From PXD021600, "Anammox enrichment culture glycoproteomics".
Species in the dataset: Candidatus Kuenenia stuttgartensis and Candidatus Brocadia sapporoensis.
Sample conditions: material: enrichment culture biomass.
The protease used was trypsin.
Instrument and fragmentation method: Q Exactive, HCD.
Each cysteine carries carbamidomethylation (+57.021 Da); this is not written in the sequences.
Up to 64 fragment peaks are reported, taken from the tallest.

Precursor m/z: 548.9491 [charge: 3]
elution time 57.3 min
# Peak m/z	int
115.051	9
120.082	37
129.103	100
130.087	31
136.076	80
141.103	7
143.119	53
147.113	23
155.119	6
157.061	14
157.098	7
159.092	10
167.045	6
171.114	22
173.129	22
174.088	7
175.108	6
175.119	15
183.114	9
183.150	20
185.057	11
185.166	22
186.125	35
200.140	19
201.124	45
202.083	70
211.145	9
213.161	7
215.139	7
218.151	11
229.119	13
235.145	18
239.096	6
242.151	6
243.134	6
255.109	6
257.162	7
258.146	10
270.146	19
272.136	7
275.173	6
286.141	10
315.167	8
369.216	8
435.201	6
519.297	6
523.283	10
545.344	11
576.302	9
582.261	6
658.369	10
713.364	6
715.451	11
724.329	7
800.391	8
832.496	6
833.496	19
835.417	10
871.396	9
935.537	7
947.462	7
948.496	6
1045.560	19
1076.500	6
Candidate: GIVADIEFSHGATEAK, probability 0.99
Calculated monoisotopic mass: 1643.8155 Da
Precursor mass error: +6.1 ppm
Matched intensity: 38%
Backbone bonds with an ion: 8 of 15
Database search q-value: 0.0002
Annotation: 120.08 immonium F | 129.10 y1-18 | 130.09 y1-17 | 143.12 a2 | 147.11 y1 | 171.11 b2 | 200.14 y2-18 | 201.12 y2-17 | 218.15 y2 | 286.14 internal VAD | 576.30 y6 | 713.36 y7 | 800.39 y8 | 947.46 y9 | 1076.50 y10
Another precursor seems to contribute: SNIVGKPIANMMLQK, 3+, precursor 548.64. Ions: 202.08 b2 | 275.17 y2 | 315.17 b3 | 519.30 y4 | 835.42 y7 | 1045.56 y9